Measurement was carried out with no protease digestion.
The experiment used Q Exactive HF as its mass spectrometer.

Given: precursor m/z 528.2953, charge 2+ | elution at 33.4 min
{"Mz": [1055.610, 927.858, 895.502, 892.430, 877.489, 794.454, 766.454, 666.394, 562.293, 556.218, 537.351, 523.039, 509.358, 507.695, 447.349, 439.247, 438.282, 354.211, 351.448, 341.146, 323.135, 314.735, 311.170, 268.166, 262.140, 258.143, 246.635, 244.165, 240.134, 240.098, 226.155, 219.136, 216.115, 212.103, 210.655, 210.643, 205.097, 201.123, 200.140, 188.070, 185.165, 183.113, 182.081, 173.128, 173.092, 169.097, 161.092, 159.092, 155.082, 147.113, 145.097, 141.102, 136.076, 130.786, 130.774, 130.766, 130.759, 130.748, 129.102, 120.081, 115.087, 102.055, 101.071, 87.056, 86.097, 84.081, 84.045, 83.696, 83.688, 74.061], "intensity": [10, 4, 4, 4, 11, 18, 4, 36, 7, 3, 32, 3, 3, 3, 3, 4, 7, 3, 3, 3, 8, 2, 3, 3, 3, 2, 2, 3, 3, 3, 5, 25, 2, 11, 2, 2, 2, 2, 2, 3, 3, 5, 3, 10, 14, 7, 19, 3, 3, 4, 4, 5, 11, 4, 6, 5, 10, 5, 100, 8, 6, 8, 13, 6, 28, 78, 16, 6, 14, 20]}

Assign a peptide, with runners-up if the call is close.
RPALVEQTAA
Conf.: almost certain, 99%
Not ruled out: none close

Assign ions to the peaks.
Imm-T	74.061
Imm-E-18	84.045
Imm-L/I	86.097
Imm-Q	101.071
Imm-E	102.055
y2	161.092
y3	262.140
b4	438.282
b8-18(2+)	439.247
a5	509.358
b5	537.351
b6	666.394
a7	766.454
b7	794.454
b8-18	877.489
b8	895.502